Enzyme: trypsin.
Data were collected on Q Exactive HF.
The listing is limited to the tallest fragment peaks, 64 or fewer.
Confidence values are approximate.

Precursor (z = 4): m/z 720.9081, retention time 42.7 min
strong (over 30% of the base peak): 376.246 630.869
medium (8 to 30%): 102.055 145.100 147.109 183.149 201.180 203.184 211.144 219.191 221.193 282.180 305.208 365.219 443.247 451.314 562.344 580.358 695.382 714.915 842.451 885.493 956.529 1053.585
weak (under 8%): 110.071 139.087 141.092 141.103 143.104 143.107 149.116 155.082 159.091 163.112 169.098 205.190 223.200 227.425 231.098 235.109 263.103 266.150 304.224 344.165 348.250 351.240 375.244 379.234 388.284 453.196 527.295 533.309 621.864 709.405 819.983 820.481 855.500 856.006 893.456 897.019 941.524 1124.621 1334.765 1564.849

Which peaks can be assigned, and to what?
- 376.246: b1
- 630.869: b6++
- 451.314: y1
- 695.382: y3
- 714.915: b8++
- 580.358: y2
- 842.451: y4
- 305.208: tag ion
- 885.493: internal PPEEK[iTRAQ8plex]
- 102.055: imm. E
- 211.144: internal PL
- 183.149: internal PL-CO
- 562.344: y2-H2O
- 956.529: internal PEEK[iTRAQ8plex]PA
- 282.180: internal APL
- 231.098: internal TE
- 820.481: b10++ 13C
- 348.250: a1
- 169.098: internal PA
- 263.103: internal FD
- 941.524: y5
- 141.103: internal PA-CO
- 819.983: b10++
- 379.234: internal PAPL
- 266.150: internal PAP
- 897.019: b12-H2O++
- 856.006: b11++ 13C
- 453.196: internal PPEE
- 621.864: b6-H2O++
- 855.500: b11++

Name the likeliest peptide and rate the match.
[iTRAQ8plex]-APPEEK[iTRAQ8plex]PAPLATEVFDEK[iTRAQ8plex]
Conf.: 0.99